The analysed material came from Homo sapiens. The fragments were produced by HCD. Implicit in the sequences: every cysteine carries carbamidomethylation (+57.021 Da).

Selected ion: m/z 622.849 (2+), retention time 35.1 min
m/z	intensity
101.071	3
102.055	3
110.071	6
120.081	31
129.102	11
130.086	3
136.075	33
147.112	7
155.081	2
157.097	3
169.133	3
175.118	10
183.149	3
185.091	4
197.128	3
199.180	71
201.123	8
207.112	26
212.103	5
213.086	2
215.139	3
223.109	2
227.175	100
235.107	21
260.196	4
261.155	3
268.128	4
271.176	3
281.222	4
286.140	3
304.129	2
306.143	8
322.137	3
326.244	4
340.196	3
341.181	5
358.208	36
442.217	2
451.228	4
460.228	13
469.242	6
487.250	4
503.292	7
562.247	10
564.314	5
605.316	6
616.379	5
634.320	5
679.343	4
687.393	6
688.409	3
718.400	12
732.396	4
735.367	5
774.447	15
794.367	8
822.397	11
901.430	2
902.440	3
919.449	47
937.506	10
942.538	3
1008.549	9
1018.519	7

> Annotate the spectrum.
147.112 y1 +K, 261.155 y2 +N, 358.208 y3 +P, 487.250 y4 +E, 634.320 y5 +F, 735.367 y6 +T, 822.397 y7 +S, 919.449 y8 +P, 460.228 y8(2+), 1018.519 y9 +V, 227.175 b2 +IL, 326.244 b3 +V, 129.102 y1-H2O, 130.086 y1-NH3, 340.196 y3-H2O, 341.181 y3-NH3, 469.242 y4-H2O, 451.228 y8-H2O(2+), 199.180 a2, 157.097 internal PS-CO, 169.133 internal VP-CO, 185.091 internal PS, 197.128 internal VP, 212.103 internal PN, 268.128 internal PST-H2O, 286.140 internal PST, 562.247 internal PSTFE, 102.055 Imm-E, 120.081 Imm-F

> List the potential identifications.
  ILVPSTFEPNK (prob. 0.99)

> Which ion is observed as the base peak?
Assignment for m/z 227.175: b2, i.e. the first 2 residues (IL), charge 1+.

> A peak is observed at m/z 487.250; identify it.
The identity of the m/z 487.250 peak is y4: the last 4 residues (EPNK), charge 1+.

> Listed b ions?
b2 and b3.